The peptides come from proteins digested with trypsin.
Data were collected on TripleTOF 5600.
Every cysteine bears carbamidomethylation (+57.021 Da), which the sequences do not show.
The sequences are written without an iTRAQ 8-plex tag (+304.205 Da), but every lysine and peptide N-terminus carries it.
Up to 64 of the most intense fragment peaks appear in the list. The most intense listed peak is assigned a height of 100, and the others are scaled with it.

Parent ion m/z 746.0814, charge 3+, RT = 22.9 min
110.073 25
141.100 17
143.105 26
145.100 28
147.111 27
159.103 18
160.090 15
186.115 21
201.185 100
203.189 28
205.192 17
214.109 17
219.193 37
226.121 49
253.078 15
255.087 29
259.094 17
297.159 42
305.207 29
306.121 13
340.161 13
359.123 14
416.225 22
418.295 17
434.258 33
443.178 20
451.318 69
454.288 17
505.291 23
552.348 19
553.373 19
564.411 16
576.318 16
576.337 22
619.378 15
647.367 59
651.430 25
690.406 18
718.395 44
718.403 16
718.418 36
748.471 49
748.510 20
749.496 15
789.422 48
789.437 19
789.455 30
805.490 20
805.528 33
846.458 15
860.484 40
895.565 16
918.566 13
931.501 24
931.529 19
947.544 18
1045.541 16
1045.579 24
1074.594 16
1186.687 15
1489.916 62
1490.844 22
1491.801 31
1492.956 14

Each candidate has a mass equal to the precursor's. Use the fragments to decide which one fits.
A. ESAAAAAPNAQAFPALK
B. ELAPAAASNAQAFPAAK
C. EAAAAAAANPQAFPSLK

It is C, EAAAAAAANPQAFPSLK.

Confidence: 0.99
Peak labels: 451.32 (y1), 564.41 (y2), 651.43 (y3), 895.57 (y5), 434.26 (b1), 505.29 (b2), 576.34 (b3), 647.37 (b4), 718.40 (b5), 789.44 (b6), 860.48 (b7), 931.53 (b8), 1045.54 (b9), 690.41 (a5), 340.16 (int. NPQ)